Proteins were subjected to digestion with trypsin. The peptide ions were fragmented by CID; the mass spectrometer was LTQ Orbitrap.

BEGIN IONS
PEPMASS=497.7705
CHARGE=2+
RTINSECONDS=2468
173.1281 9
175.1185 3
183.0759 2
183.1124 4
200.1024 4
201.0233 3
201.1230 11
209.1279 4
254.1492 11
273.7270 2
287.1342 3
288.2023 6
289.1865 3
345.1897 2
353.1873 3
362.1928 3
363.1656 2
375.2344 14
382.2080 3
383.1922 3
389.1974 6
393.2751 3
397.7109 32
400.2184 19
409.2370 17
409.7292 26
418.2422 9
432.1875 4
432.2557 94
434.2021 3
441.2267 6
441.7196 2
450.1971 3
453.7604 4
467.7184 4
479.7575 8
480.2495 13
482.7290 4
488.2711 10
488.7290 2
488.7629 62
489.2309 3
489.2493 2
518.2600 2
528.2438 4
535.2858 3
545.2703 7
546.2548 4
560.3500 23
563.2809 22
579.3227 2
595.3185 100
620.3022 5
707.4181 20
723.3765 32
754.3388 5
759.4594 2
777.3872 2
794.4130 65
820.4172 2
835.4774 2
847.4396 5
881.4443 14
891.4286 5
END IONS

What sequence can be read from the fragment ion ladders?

Charge 2+ and m/z 497.7705 put the neutral mass of the precursor at 993.526 Da.

Stepping through the y ions from the C-terminus, beginning from water plus a proton (19.018):
y1 175.1185: +156.1007 = R
y2 288.2023: +113.0838 = L/I
y3 375.2344: +87.0321 = S
y4 432.2557: +57.0213 = G
y5 595.3185: +163.0628 = Y
y6 723.3765: +128.0580 = Q
y7 794.4130: +71.0365 = A
y8 881.4443: +87.0313 = S
Difference between MH+ and the last y ion: 113.09 = L/I

In the b series, reading runs from the N-terminus and begins at a proton (1.007):
b2 201.1230: +200.1157 = a gap, perhaps L/I + S, or T + V
b4 400.2184: +199.0954 = a gap, perhaps A + Q
b5 563.2809: +163.0625 = Y
b6 620.3022: +57.0213 = G
b8 820.4172: +200.1150 = a gap, perhaps L/I + S, or T + V
(MH+ - H2O) less the final b ion: 156.11 = R

Matched peptide: LSAQYGSLR. Calculated mass: 993.524 Da. Caveat: nothing in these steps tells L from I.

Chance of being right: 0.99
Explained peaks:
a2	173.1281
y1	175.1185
b2-H2O	183.1124
internal-AQ	200.1024
b2	201.1230
b3-H2O	254.1492
internal-SAQ	287.1342
y2	288.2023
y6-H2O^2+	353.1873
y6^2+	362.1928
internal-AQY	363.1656
y3	375.2344
b4-H2O	382.2080
b4-NH3	383.1922
y7-NH3^2+	389.1974
y7^2+	397.7109
b4	400.2184
y4	432.2557
y8^2+	441.2267
internal-SAQY	450.1971
precursor-H2O^2+	488.7629
a5	535.2858
b5-H2O	545.2703
b5-NH3	546.2548
b5	563.2809
y5	595.3185
b6	620.3022
y6	723.3765
y7-NH3	777.3872
y7	794.4130
b8	820.4172
y8	881.4443